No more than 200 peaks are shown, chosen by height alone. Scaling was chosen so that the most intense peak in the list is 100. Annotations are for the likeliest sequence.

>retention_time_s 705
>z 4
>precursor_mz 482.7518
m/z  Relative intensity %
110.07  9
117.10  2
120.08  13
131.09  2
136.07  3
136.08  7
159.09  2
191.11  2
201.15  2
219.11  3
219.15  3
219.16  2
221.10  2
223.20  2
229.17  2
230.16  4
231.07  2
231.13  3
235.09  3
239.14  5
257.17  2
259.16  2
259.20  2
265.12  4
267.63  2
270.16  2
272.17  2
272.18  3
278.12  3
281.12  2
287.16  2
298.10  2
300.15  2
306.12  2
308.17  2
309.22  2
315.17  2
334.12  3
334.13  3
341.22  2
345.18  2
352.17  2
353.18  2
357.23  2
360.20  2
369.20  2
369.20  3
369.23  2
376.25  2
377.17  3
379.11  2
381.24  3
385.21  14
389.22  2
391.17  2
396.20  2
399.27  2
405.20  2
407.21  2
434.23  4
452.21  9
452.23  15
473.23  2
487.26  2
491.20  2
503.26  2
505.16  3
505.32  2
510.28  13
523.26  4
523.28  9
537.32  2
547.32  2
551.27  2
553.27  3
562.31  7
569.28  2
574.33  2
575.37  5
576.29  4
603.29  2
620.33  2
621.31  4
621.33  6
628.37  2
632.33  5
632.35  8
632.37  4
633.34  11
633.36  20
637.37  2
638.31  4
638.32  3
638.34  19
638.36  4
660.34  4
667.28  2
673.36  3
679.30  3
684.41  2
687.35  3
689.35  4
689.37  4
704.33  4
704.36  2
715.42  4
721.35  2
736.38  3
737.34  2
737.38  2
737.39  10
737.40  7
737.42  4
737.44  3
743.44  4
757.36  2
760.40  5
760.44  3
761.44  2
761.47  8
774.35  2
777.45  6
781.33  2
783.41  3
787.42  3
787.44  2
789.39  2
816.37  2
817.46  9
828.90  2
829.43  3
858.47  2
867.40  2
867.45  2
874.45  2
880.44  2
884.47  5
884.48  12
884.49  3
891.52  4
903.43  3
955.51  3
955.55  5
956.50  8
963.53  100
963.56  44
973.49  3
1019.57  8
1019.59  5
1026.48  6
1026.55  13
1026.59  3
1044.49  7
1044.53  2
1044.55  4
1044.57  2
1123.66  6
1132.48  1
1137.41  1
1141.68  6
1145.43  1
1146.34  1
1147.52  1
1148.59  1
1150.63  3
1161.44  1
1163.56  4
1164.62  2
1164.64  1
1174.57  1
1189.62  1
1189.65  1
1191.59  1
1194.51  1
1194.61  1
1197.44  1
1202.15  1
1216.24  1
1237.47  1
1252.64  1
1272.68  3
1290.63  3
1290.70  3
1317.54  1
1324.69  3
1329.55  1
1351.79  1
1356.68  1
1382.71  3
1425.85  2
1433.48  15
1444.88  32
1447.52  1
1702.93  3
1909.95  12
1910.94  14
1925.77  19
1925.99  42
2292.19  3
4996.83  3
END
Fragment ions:
272.17 → y2
510.28 → y4
638.34 → y5
737.40 → y6
369.20 → y6^2+
884.47 → y7
955.51 → y8
1026.55 → y9
1189.62 → y10
689.35 → y12^2+
315.17 → b3
452.23 → b4
638.32 → b6
973.49 → b9
1044.49 → b10
1191.59 → b11
1290.63 → b12
828.90 → b15^2+
620.33 → y5-H2O
621.31 → y5-NH3
360.20 → y6-H2O^2+
867.45 → y7-NH3
434.23 → y7-NH3^2+
267.63 → b5-NH3^2+
721.35 → b7-H2O
1026.48 → b10-H2O
110.07 → H immonium
120.08 → F immonium
136.08 → Y immonium
Candidates:
1) KADHVSTYAAFVQTHRP (high)
Modified residues: none | Molecular formula: C86H130N26O25 | Error: +4.2 ppm | Bond coverage: 12 of 16

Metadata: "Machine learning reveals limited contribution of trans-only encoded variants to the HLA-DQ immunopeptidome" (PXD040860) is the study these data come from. Sample species: Homo sapiens. The sample: run type: fraction series; strain: IHW09052; material: HLA-homozygous B lymphoblastoid cells; medium: RPMI with 15% fetal bovine serum and sodium pyruvate; extract: HLA-DQ-bound peptides (SPVL3 antibody affinity eluate); fraction: RP-HPLC fraction 20. Keep in mind that nobody digested this sample with a protease before measuring it. Instrument = TripleTOF 5600.